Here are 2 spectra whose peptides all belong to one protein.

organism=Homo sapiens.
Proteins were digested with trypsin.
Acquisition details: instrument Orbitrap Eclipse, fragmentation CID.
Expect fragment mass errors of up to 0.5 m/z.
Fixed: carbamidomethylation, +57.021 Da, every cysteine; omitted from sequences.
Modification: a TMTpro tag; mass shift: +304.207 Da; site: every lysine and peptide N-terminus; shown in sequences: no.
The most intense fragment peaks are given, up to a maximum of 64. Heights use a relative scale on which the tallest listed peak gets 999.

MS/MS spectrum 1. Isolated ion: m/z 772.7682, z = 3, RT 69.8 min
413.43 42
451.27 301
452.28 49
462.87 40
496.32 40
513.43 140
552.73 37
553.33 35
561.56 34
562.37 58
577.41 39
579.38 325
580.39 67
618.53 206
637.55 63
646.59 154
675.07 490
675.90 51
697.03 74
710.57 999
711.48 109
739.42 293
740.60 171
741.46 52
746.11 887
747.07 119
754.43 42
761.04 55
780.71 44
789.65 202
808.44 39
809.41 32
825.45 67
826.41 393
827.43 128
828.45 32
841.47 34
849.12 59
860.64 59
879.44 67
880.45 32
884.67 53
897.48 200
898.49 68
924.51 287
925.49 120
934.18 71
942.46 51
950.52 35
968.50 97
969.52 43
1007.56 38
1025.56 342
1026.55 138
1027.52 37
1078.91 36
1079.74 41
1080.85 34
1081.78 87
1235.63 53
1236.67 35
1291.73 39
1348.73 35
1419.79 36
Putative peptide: SQSFAVTPILAASCQK
Match confidence: 99%
Matched peaks: y1+ = 451.27 | y1+ isotope = 452.28 | b7++ = 513.43 | y2+ = 579.38 | y2+ isotope = 580.39 | b9++ = 618.53 | y9++ = 646.59 | b10++ = 675.07 | y10++ = 697.03 | b11++ = 710.57 | y3+ = 739.42 | y3+ isotope = 740.60 | b12++ = 746.11 | b4+ = 754.43 | b13++ = 789.65 | b5+ = 825.45 | y4+ = 826.41 | y4+ isotope = 827.43 | y5-H2O+ = 879.44 | y5+ = 897.48 | y5+ isotope = 898.49 | b6+ = 924.51 | b6+ isotope = 925.49 | y6-H2O+ = 950.52 | y6+ = 968.50 | y6+ isotope = 969.52 | b7-H2O+ = 1007.56 | b7+ = 1025.56 | b7+ isotope = 1026.55 | y7+ = 1081.78 | b9+ = 1235.63 | b9+ isotope = 1236.67 | y9+ = 1291.73 | b10+ = 1348.73 | b11+ = 1419.79

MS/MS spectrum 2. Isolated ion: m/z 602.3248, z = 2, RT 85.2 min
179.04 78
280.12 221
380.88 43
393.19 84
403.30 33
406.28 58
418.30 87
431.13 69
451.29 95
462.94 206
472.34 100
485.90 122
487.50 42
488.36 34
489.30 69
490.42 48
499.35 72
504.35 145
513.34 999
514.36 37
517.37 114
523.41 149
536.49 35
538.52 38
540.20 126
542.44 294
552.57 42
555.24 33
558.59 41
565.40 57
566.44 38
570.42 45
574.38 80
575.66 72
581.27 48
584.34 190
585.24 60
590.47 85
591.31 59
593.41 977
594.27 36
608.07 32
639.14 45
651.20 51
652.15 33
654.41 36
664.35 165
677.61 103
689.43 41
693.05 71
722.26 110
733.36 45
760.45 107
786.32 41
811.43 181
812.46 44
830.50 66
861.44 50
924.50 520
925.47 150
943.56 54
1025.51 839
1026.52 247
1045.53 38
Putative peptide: LFVM[+15.9949]LTC
Match confidence: 99%
Matched peaks: y1+ = 179.04 | y2+ = 280.12 | y3+ = 393.19 | b1+ = 418.30 | y4+ = 540.20 | b2+ = 565.40 | precursor-H2O++ = 593.41 | b3+ = 664.35 | y6+ = 786.32 | b4+ = 811.43 | b4+ isotope = 812.46 | b5+ = 924.50 | b5+ isotope = 925.47 | b6+ = 1025.51 | b6+ isotope = 1026.52

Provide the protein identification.
Arrestin-C (ARR3, P36575).

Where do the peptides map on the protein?
LFVMLTC (49-55), SQSFAVTPILAASCQK (266-281).

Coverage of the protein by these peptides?
They cover 23 of 388 residues (6%).